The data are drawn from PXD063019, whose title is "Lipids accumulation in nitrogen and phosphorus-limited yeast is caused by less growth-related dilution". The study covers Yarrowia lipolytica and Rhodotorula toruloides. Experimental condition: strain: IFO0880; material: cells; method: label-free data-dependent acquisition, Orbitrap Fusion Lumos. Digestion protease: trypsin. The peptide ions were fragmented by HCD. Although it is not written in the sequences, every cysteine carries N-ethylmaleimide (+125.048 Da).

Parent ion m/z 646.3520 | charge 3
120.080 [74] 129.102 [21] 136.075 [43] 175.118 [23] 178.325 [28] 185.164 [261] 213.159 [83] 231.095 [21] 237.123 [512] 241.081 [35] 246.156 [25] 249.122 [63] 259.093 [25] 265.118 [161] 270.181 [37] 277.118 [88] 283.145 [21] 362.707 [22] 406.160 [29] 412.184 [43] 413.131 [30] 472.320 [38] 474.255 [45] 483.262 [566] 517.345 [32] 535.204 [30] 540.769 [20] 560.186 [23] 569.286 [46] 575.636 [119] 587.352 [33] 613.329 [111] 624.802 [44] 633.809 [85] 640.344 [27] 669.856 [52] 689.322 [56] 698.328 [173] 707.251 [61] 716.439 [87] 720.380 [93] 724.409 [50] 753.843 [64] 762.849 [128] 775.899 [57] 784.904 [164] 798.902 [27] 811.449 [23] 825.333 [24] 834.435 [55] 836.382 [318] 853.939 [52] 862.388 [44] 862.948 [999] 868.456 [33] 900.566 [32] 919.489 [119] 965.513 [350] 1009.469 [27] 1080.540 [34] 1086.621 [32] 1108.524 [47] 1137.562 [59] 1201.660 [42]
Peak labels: 517.345 -> y4, 716.439 -> y6 +AQ, 900.566 -> y8 +AL, 1086.621 -> y10 +AD, 1201.660 -> y11 +D, 669.856 -> y12++ +H, 720.380 -> y13++ +T, 784.904 -> y14++ +E, 834.435 -> y15++ +V, 862.948 -> y16++ +G, 575.636 -> y16+++, 919.489 -> y17++ +I, 613.329 -> y17+++, 213.159 -> b2 +VI, 270.181 -> b3 +G, 1108.524 -> b11, 129.102 -> y1-H2O, 775.899 -> y14-H2O++, 853.939 -> y16-H2O++, 185.164 -> a2, 640.344 -> prec-H2O+++
Assignment: VIGVETHDADALAQTLRK (99%)
Modified residues: none
Molecular formula: C83H141N25O28
Error: -1.9 ppm
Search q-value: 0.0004
Order taken from the database: A9-D10, A13-Q14, T15-K18
Probably co-isolated: TYFEEEGDPGSHDLLAR, 3+, precursor 645.96. Ions: 175.118 -> y1, 246.156 -> y2, 265.118 -> b2, 412.184 -> b3, 472.320 -> y4, 587.352 -> y5, 724.409 -> y6, 868.456 -> y8, 965.513 -> y9, 1080.540 -> y10, 1137.562 -> y11